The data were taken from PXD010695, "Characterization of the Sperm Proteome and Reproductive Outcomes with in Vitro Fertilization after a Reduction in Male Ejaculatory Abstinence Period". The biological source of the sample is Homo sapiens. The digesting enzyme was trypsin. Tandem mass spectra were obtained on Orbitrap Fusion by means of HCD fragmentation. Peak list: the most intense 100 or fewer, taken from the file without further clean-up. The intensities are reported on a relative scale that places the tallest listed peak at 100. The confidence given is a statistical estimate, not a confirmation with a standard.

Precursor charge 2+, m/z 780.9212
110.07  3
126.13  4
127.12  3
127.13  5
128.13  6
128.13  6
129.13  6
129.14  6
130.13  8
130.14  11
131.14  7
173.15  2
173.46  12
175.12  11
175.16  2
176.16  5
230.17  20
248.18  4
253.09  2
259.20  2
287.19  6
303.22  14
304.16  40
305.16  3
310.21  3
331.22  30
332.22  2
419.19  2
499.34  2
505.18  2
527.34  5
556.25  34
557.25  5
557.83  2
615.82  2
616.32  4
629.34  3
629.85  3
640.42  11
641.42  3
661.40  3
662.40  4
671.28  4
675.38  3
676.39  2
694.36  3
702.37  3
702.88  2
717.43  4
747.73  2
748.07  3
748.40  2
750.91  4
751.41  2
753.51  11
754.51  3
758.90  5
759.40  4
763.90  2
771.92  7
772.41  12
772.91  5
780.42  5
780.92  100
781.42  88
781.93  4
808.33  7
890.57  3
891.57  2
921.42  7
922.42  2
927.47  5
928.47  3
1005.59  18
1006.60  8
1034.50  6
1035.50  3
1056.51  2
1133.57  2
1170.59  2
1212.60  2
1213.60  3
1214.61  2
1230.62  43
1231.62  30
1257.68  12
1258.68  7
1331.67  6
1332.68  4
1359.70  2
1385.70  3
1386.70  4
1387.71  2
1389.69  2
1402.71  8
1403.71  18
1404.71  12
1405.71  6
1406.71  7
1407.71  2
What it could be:
* (+229.16)-TPVLLHDHDER (confidence 99%)
Calculated mass: 1559.8259 Da
Precursor mass error: +1.3 ppm
Explained intensity: 78%
Source protein: Aminoacylase-1 (ACY1, Q03154)
Location: 368-378
Organism: Homo sapiens
Order taken from the database: none
Peak identities:
m/z 175.12: y1 +R
m/z 304.16: y2 +E
m/z 419.19: y3 +D
m/z 556.25: y4 +H
m/z 671.28: y5 +D
m/z 808.33: y6 +H
m/z 921.42: y7 +L
m/z 1034.50: y8 +L
m/z 1133.57: y9 +V
m/z 1230.62: y10 +P
m/z 615.82: y10++
m/z 331.22: b1 +(+229.16)-T
m/z 527.34: b3 +PV
m/z 640.42: b4 +L
m/z 753.51: b5 +L
m/z 890.57: b6 +H
m/z 1005.59: b7 +D
m/z 1257.68: b9 +HD
m/z 629.34: b9++
m/z 1212.60: y10-H2O
m/z 1213.60: y10-NH3
m/z 303.22: a1
m/z 499.34: a3
m/z 771.92: prec-H2O++
m/z 772.41: prec-NH3++
m/z 780.92: prec++
m/z 253.09: int HD
m/z 310.21: int PVL
m/z 505.18: int HDHD
m/z 675.38: int PVLLHD
m/z 110.07: H immonium
m/z 230.17: cleaved tag
m/z 126.13: reporter
m/z 127.12: reporter
m/z 127.13: reporter
m/z 128.13: reporter
m/z 128.13: reporter
m/z 129.13: reporter
m/z 129.14: reporter
m/z 130.13: reporter
m/z 130.14: reporter
m/z 131.14: reporter
m/z 305.16: y2 isotope
m/z 332.22: b1 isotope
m/z 557.25: y4 isotope
m/z 629.85: b9++ isotope
m/z 641.42: b4 isotope
m/z 676.39: int PVLLHD isotope
m/z 754.51: b5 isotope
m/z 781.42: prec++ isotope
m/z 891.57: b6 isotope
m/z 922.42: y7 isotope
m/z 1006.60: b7 isotope
m/z 1035.50: y8 isotope
m/z 1214.61: y10-NH3 isotope
m/z 1231.62: y10 isotope
m/z 1258.68: b9 isotope